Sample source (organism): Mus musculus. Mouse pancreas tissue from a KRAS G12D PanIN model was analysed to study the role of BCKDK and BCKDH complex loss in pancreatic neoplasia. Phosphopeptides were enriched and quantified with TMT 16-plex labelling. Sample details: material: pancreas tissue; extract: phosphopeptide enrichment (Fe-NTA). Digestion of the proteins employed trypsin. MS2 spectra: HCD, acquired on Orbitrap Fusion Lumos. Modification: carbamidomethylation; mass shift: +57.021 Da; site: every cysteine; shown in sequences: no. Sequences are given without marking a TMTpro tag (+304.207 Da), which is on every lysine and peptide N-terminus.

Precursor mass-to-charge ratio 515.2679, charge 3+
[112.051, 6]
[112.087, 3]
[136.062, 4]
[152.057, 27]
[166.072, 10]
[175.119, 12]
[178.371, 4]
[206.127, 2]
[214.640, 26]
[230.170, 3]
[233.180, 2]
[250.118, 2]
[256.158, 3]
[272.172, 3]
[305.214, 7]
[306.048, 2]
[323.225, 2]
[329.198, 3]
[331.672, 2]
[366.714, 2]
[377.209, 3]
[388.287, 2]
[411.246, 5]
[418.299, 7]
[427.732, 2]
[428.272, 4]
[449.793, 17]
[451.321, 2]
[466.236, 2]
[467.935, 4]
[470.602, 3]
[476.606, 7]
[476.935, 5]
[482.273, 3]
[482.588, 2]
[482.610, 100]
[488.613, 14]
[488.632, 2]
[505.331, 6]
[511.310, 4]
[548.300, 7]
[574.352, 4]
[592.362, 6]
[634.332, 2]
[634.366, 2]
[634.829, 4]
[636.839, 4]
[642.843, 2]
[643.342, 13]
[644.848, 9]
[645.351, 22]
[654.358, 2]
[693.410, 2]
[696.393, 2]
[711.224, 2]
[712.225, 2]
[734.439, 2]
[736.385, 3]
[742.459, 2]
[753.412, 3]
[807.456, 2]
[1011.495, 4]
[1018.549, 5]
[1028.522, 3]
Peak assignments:
y1	175.119
y3	428.272
y3^2+	214.640
b1	418.299
b2	505.331
b3	592.362
b4	693.410
b6	807.456
y3-NH3	411.246
y3-NH3^2+	206.127
y4-H3PO4	511.310
y4-H3PO4^2+	256.158
y6-H3PO4	696.393
y7-H3PO4	753.412
y7-H3PO4^2+	377.209
y8-H3PO4^2+	427.732
y10-H3PO4	1028.522
b3-H2O	574.352
b8-H3PO4	1018.549
parent-H3PO4^3+	482.610
immonium R-NH3	112.087
whole tag	305.214
Top hit: LSSTGGQT[Phospho]PRR
Conf.: 99%
Modified residues: phosphorylation on T8
Elemental formula: C54[13C]7H108N19[15N]2O23P
Calculated monoisotopic mass: 1542.7840 Da
From protein: Protein IWS1 homolog (Iws1, Q8C1D8)
Protein positions: 665-675
Taxon: Mus musculus
Precursor neutral mass: 1542.782 Da
Order not fixed by the main ion series: Q7-T8, P9-R10